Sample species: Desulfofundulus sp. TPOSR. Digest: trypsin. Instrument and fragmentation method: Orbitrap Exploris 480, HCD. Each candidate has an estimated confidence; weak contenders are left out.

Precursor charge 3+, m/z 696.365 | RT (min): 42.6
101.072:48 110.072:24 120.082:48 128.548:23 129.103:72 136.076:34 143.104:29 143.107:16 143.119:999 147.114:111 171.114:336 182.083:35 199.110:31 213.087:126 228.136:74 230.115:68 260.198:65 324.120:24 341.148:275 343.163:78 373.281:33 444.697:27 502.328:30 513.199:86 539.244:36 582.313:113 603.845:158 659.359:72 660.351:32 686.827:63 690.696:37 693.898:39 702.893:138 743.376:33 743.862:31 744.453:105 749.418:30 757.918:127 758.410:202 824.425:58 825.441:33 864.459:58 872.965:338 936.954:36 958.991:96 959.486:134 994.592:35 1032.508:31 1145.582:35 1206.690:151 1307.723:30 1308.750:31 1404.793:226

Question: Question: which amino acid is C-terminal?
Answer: K (lysine).

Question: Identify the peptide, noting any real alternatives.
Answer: GIGDPDQPTPDHIIEELIK (prob. 99%)

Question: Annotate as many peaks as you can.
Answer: imm. Q 101.07, imm. H 110.07, y1-H2O 129.10, a2 143.12, y1 147.11, b2 171.11, PT internal 199.11, DP internal 213.09, b3 228.14, y2 260.20, PDQ internal 341.15, b4 343.16, y3 373.28, y4 502.33, y10++ 603.85, prec-NH3+++ 690.70, y12-H2O++ 693.90, y12++ 702.89, y6 744.45, y13-H2O++ 757.92, y13-NH3++ 758.41, y14++ 824.43, y15-NH3++ 864.46, y15++ 872.97, y17++ 958.99, y17++ isotope 959.49, y8 994.59, y10 1206.69, y11 1307.72, y12 1404.79

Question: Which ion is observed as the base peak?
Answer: m/z 143.119 is labelled a2, which refers to the first 2 residues (GI), charge 1+, minus CO.